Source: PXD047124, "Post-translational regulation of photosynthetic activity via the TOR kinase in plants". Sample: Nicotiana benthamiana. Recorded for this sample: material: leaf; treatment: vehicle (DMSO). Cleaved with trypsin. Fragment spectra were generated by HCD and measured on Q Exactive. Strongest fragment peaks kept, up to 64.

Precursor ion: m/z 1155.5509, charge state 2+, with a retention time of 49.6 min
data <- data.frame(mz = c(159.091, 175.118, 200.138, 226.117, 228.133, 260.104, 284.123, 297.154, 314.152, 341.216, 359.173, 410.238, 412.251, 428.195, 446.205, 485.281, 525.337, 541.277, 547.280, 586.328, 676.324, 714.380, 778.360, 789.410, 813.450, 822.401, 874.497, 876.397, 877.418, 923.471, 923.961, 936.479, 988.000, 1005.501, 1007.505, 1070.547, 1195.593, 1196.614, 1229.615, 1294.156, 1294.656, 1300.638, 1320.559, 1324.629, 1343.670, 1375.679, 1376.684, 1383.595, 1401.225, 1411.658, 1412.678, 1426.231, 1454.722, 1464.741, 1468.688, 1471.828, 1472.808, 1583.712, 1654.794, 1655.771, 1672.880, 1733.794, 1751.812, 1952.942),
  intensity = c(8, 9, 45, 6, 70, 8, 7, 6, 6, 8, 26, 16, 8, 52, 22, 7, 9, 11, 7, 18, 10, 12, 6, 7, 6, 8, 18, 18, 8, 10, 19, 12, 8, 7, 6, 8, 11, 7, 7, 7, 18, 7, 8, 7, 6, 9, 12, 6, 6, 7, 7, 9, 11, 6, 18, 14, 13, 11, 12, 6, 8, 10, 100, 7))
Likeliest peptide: (cam)-GLMSLPADGSESTAFIEDWVK
Match probability: 0.75
Close rivals: none
Neutral mass: 2309.087 Da
Fragment assignments:
| m/z | ion |
|---|---|
| 1751.812 | y16 |
| 228.133 | b2 |
| 428.195 | b4-H2O |
| 200.138 | a2 |
| 359.173 | b3 |
| 446.205 | b4 |
| 876.397 | y16(2+) |
| 1468.688 | y13 |
| 936.479 | y7 |
| 541.277 | b5-H2O |
| 1583.712 | y14 |
| 1195.593 | y10 |
| 1733.794 | y16-H2O |
| 676.324 | y5 |
| 159.091 | imm. W |
| 1324.629 | y11 |
| 789.410 | y6 |
| 1411.658 | y12 |
| 547.280 | y4 |
| 284.123 | PAD internal |
| 1007.505 | y8 |